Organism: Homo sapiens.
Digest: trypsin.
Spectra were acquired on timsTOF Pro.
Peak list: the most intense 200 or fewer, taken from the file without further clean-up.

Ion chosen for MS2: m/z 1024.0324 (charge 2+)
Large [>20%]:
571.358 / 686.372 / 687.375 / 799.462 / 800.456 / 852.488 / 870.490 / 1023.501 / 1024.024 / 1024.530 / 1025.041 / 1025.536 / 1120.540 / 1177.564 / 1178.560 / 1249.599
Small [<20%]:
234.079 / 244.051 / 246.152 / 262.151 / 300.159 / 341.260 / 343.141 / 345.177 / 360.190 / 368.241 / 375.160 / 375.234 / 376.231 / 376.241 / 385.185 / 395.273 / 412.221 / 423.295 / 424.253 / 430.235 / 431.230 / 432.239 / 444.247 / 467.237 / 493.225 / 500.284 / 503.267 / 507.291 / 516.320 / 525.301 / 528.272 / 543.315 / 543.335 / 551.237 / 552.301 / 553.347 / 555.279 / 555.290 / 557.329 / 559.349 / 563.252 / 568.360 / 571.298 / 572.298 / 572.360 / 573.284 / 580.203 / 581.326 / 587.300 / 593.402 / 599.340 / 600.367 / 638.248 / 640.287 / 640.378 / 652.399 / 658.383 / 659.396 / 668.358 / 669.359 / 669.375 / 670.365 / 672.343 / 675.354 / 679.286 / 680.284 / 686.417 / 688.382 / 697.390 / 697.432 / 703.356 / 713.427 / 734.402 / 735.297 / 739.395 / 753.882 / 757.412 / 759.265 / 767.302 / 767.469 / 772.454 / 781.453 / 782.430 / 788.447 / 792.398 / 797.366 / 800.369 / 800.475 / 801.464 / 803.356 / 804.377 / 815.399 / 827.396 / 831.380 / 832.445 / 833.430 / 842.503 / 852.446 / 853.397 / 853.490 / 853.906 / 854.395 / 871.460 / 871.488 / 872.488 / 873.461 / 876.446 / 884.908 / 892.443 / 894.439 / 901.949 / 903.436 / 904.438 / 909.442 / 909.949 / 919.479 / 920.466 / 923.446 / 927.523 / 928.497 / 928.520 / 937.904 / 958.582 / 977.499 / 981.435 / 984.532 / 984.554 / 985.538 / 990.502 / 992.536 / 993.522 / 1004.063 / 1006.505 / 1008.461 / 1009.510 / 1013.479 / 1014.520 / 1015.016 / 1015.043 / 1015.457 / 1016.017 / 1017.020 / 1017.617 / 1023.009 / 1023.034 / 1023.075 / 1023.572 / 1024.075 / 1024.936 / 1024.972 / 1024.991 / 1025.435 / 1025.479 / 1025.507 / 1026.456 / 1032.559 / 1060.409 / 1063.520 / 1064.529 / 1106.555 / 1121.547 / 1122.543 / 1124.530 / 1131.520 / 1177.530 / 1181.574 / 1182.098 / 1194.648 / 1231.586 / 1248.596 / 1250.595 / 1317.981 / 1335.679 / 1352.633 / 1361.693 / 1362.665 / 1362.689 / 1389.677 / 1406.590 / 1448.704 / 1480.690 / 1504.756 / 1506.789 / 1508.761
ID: SGSIVELIAGGGSSC[+71.0371]SPVLSR 99%
Mods: propionamide on C15 | Formula: C85H147N25O31S | Calculated mass: 2046.0416 Da | Error: +4.2 ppm | Bond coverage: 15 of 20 | Neutral mass: 2046.050 Da | Order not fixed by the main ion series: S1-I4, P17-V18, S20-R21
Fragment ions: 262.151 is y2, 345.177 is b4, 375.234 is y3, 444.247 is b5, 553.347 is y5-H2O, 555.279 is b6-H2O, 571.358 is y5, 572.360 is y5 13C, 573.284 is b6, 640.378 is y6-H2O, 658.383 is y6, 668.358 is b7-H2O, 669.359 is b7-H2O 13C, 670.365 is b7-H2O 13C2, 672.343 is y14-H2O^2, 686.372 is b7, 687.375 is b7 13C, 688.382 is b7 13C2, 781.453 is b8-H2O, 799.462 is b8, 815.399 is y7-NH3, 832.445 is y7, 842.503 is a9, 852.488 is b9-H2O, 853.490 is b9-H2O 13C, 870.490 is b9, 871.488 is b9 13C, 872.488 is b9 13C2, 919.479 is y8, 927.523 is b10, 928.520 is b10 13C, 984.532 is b11, 985.538 is b11 13C, 1006.505 is y9, 1015.016 is p-H2O^2, 1024.024 is p^2, 1024.530 is p^2 13C, 1063.520 is y10, 1064.529 is y10 13C, 1120.540 is y11, 1121.547 is y11 13C, 1122.543 is y11 13C2, 1177.564 is y12, 1178.560 is y12 13C, 1231.586 is y13-NH3, 1248.596 is y13, 1361.693 is y14, 1362.689 is y14 13C, 1389.677 is b15